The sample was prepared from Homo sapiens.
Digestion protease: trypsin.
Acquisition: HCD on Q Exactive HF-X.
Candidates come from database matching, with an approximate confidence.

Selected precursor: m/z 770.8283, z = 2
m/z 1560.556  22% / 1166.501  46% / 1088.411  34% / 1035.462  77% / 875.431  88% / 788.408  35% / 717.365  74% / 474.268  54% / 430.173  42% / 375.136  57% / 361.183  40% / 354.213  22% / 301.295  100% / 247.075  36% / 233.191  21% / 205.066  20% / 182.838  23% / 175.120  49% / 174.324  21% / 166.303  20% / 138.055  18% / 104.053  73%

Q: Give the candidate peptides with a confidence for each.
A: AGMDMC[+57.0215]SAGWLADR (high)

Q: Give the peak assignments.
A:
- 104.053: imm M
- 175.120: y1
- 247.075: int MD
- 361.183: y3
- 375.136: b4
- 474.268: y4
- 717.365: y6
- 788.408: y7
- 875.431: y8
- 1035.462: y9
- 1166.501: y10

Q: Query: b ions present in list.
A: b4.

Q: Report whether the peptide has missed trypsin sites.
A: Missed cleavages: none.